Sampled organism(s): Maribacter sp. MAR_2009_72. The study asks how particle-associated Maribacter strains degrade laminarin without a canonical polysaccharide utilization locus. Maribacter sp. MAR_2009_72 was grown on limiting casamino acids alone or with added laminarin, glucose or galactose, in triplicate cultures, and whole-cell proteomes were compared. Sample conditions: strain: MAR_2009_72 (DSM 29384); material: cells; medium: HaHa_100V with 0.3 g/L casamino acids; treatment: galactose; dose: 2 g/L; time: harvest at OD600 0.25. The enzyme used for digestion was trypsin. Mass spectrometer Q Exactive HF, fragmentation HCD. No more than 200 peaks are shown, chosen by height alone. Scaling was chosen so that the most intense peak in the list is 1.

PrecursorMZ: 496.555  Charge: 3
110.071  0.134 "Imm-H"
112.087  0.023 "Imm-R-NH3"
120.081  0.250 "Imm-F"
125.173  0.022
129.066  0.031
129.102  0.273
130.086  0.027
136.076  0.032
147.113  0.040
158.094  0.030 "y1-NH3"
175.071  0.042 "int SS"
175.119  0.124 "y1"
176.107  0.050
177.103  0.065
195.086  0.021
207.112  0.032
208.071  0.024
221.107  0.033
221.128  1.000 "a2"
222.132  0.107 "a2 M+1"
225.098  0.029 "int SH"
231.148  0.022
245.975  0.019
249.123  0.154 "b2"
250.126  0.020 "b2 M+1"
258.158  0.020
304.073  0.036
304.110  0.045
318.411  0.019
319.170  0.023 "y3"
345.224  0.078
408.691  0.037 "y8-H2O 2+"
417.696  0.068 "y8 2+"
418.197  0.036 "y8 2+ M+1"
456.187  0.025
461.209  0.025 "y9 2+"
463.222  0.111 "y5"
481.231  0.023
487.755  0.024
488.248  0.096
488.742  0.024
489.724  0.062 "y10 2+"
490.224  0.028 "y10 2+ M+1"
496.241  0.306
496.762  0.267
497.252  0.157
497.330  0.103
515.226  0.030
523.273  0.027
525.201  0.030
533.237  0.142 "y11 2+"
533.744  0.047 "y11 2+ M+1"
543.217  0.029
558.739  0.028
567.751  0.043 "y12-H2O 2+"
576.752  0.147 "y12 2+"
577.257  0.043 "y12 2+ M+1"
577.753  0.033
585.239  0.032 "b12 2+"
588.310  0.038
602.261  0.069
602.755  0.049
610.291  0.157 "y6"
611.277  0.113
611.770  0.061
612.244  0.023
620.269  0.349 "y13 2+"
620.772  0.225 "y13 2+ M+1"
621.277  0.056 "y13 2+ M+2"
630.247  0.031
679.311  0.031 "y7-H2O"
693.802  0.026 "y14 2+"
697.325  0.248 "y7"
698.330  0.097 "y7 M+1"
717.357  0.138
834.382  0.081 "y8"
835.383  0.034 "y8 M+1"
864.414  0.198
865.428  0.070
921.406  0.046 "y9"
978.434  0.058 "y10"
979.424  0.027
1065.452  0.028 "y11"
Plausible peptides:
1. TFSSSGSHSFGSGSR (0.99)
Modifications: none; Share of listed intensity explained: 59%; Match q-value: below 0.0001; Residues the ladder does not order: G11-S12, G13-S14